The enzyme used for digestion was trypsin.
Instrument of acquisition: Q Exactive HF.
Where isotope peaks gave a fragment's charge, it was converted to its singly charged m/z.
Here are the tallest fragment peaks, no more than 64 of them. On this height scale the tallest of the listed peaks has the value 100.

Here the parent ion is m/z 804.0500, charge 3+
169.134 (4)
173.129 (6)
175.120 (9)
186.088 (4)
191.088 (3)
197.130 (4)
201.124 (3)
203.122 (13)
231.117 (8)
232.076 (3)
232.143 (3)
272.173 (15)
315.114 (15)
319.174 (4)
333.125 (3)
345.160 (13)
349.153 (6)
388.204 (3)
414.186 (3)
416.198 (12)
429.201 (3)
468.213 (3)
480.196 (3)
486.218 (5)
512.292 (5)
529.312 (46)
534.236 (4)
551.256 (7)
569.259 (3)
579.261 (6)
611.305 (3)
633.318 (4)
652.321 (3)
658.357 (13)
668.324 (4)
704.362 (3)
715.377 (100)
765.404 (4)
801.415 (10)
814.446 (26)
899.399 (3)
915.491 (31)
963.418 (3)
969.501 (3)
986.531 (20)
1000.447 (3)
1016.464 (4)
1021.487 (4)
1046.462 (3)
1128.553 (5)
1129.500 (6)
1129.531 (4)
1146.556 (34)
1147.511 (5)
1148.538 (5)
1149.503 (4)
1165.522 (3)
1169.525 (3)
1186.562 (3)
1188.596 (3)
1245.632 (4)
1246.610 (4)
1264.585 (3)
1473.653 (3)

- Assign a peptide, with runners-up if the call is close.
  1. MVNAYGPTETTVC(+57.02)ATVGEPLSGR - 99%

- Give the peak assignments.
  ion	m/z
int(TV-28)	173.129
y_1	175.120
int(NA)	186.088
int(TV)	201.124
a_2	203.122
b_2	231.117
int(C(+57.02)A)	232.076
y_2	232.143
int(C(+57.02)AT-18)	315.114
y_3	319.174
int(C(+57.02)AT)	333.125
b_3	345.160
int(NAY)	349.153
a_4	388.204
b_4	416.198
int(PTET)	429.201
y_5	529.312
b_5	579.261
y_6	658.357
y_7	715.377
y_8	814.446
y_9	915.491
y_10-17	969.501
y_10	986.531
b_10-18	1046.462
y_11-18	1128.553
y_11-17	1129.531
y_11	1146.556
b_11-18	1147.511
b_11	1165.522
y_12	1245.632
b_12	1264.585

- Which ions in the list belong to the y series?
  y1, y2, y3, y5, y6, y7, y8, y9, y10, y11 and y12.

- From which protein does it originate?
  Tyrocidine synthase 3 (tycC3, A0ABY3YY77), residues 276 to 298.

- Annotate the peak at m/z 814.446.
  m/z 814.446 represents y_8, namely the last 8 residues (VGEPLSGR), charge 1+.

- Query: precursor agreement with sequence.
  Against the calculated m/z of 804.0508, the error is -0.9 ppm.